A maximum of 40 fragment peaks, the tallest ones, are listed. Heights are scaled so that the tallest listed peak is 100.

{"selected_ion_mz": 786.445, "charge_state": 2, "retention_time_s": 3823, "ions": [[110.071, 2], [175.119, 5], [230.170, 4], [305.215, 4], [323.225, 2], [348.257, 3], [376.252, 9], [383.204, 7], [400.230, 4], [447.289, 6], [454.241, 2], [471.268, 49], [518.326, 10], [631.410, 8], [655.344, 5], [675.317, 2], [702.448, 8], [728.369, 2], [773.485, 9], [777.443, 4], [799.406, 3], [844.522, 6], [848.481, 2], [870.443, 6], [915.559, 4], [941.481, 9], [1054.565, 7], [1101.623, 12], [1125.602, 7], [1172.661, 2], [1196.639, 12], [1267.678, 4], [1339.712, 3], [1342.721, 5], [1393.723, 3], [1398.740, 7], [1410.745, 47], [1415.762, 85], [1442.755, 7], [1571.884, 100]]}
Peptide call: (+304.21)-AAALAAAAADAPQR (0.99)
Mods: a TMTpro tag on the N-terminus; Formula: C61[13C]7H115N19[15N]2O21; Monoisotopic mass: 1570.8752 Da; Matched intensity: 63%; Backbone bonds with an ion: 11 of 13; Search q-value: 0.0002
Fragment ions: 175.119 = y1+; 305.215 = intact tag; 348.257 = a1+; 376.252 = b1+; 383.204 = y3-NH3+; 400.230 = y3+; 447.289 = b2+; 454.241 = y4-NH3+; 471.268 = y4+; 518.326 = b3+; 631.410 = b4+; 702.448 = b5+; 728.369 = y7+; 773.485 = b6+; 777.443 = precursor-H2O++; 799.406 = y8+; 844.522 = b7+; 870.443 = y9+; 915.559 = b8+; 941.481 = y10+; 1054.565 = y11+; 1101.623 = b10+; 1125.602 = y12+; 1172.661 = b11+; 1196.639 = y13+; 1571.884 = precursor+

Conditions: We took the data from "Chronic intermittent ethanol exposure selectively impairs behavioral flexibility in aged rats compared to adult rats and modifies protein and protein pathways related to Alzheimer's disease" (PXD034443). The sample originates from Rattus norvegicus. Conditions of this sample: material: hippocampus; time: young adult (8 weeks old at start); tmt mix: ethanol gavage and water gavage rats; fraction: 1. The proteins had been digested by trypsin. Instrument used: Q Exactive HF.